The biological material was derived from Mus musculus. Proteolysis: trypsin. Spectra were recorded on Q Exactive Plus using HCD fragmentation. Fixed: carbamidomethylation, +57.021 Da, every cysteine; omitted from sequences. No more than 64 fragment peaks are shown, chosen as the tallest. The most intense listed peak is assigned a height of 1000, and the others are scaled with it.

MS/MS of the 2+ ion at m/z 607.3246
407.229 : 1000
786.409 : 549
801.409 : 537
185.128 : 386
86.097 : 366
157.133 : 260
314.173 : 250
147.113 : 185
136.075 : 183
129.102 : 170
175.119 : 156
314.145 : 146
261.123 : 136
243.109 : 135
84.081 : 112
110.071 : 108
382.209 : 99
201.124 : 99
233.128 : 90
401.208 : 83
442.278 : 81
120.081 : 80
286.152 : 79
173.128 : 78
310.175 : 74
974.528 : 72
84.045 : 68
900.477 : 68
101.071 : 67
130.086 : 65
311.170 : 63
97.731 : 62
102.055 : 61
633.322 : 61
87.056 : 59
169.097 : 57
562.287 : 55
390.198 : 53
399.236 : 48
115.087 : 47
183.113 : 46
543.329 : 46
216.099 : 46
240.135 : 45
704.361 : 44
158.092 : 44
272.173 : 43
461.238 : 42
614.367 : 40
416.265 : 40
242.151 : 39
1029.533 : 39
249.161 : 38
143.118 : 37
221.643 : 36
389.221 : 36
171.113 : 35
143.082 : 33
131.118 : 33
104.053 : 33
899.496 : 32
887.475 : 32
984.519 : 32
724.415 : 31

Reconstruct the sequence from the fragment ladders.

Precursor at m/z 607.3246 and 2+, hence neutral mass 1212.635 Da.

Start at 19.018 (water plus a proton) and follow the y series from the C-terminus:
y1 147.113: +128.095 = K
y? 390.198: +243.085 = a gap that may be D + Q, or E + N, or G + W (this step gives no order)
y? 461.238: +71.040 = A
y? 562.287: +101.049 = T
y? 633.322: +71.035 = A
y? 704.361: +71.039 = A
y? 801.409: +97.048 = P
y? 900.477: +99.068 = V
y? 1029.533: +129.056 = E
Gap between the last y ion and the whole peptide (MH+): 184.11 = a gap that may be A + L/I (this step gives no order)

b series, N-terminal residue first, counted from a proton (1.007):
b2 185.128: +184.121 = a gap that may be A + L/I (this step gives no order)
b3 314.173: +129.045 = E

Partial sequence: [184.121]EVPAATA[243.085]K.

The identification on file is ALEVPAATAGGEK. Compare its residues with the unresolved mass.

184.121 = AL (calculated 184.121)
243.085 = GGE (calculated 243.086)
Calculated mass 1212.635 Da; observed 1212.635 Da.

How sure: secure
Fragment ions: y1 at 147.113, y4 at 390.198, y5 at 461.238, y6 at 562.287, y7 at 633.322, y8 at 704.361, y9 at 801.409, y9²⁺ at 401.208, y10 at 900.477, y11 at 1029.533, b2 at 185.128, b3 at 314.173, y1-H2O at 129.102, y1-NH3 at 130.086, a2 at 157.133, int PAA at 240.135, imm(E-H2O) at 84.045, imm(K-NH3) at 84.081, imm(L/I) at 86.097, imm(E) at 102.055